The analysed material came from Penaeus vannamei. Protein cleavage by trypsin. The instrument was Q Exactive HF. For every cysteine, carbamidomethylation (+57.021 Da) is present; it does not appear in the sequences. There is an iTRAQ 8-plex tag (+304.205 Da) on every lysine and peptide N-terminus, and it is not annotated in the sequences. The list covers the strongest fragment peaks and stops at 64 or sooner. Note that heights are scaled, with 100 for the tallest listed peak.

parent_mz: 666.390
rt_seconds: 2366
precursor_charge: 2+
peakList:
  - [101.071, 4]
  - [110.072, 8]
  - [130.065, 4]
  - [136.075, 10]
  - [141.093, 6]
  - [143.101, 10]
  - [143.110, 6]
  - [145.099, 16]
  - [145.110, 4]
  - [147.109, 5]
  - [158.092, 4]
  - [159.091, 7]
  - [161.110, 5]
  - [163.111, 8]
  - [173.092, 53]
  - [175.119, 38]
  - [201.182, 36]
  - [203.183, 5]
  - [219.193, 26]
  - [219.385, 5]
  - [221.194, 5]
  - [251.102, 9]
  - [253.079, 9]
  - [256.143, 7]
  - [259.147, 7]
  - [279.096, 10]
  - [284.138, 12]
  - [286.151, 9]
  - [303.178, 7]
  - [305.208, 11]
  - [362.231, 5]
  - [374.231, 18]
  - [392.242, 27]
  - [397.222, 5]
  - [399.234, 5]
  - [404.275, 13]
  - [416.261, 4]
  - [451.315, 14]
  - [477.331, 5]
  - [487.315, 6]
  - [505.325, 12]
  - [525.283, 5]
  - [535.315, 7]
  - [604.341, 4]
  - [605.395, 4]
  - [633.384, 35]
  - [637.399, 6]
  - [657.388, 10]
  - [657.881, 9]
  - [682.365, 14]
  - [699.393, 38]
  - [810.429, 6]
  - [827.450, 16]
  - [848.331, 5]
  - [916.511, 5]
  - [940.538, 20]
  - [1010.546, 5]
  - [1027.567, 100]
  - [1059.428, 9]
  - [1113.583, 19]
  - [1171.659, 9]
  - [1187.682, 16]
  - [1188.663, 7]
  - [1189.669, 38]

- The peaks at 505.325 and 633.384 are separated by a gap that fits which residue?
  Taking the difference yields 128.059, in agreement with glutamine (Q), residue mass 128.059.

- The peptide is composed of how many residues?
  Residues: 8.

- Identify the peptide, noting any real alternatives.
  SIQPWLQR
Estimated probability: 0.99

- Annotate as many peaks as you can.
  175.12 y1
303.18 y2
416.26 y3
699.39 y5
827.45 y6
940.54 y7
392.24 b1
505.33 b2
633.38 b3
916.51 b5
158.09 y1-NH3
286.15 y2-NH3
399.23 y3-NH3
682.37 y5-NH3
810.43 y6-NH3
487.32 b2-H2O
477.33 a2
605.40 a3
657.39 precursor-H2O(2+)
657.88 precursor-NH3(2+)
397.22 internal PWL
525.28 internal IQPW
101.07 Imm-Q
159.09 Imm-W